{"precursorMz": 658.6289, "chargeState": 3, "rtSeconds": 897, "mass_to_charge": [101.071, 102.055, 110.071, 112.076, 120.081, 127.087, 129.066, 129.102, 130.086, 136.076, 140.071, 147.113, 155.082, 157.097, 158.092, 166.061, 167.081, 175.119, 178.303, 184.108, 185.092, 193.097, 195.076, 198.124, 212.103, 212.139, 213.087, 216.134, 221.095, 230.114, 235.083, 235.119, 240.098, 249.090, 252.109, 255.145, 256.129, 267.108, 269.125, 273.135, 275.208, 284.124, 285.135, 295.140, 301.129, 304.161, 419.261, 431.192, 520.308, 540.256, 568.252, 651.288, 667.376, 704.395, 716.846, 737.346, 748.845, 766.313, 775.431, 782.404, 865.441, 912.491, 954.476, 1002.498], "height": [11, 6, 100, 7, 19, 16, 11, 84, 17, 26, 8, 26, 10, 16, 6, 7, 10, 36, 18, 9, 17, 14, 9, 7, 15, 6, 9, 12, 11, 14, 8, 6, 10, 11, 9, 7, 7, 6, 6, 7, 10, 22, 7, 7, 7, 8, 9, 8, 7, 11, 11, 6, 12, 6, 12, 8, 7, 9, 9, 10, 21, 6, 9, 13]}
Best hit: M[Oxidation]TQTPGEFHM[Oxidation]DFTGSKK - near certain, 98%
Mods: oxidation on M1 and oxidation on M10
Precursor error: -0.5 ppm
Order taken from the database: M1-T2, Q3-T4, P5-M10, G14-S15
What each peak is:
- y1, 147.113
- y2, 275.208
- y4, 419.261
- y5, 520.308
- y6, 667.376
- y7, 782.404
- y13²⁺, 748.845
- b2, 249.090
- y1-H2O, 129.102
- y1-NH3, 130.086
- y8-CH4SO, 865.441
- y9-CH4SO, 1002.498
- y13-CH4SO²⁺, 716.846
- b2-CH4SO, 185.092
- a2, 221.095
- int TPG, 256.129
- int PGE, 284.124
- int PGEF, 431.192
- int PGEFH, 568.252
- immonium Q, 101.071
- immonium E, 102.055
- immonium H, 110.071
- immonium F, 120.081

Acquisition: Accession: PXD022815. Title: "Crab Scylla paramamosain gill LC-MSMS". Sample: Scylla paramamosain. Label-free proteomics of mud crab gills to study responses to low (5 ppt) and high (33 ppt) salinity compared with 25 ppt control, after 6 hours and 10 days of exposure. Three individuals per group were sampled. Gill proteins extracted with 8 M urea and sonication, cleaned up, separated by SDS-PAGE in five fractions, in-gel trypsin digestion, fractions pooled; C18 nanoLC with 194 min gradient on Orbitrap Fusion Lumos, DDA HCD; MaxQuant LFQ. enzyme=trypsin. The measurements used Orbitrap Fusion Lumos as the mass spectrometer and HCD for fragmentation.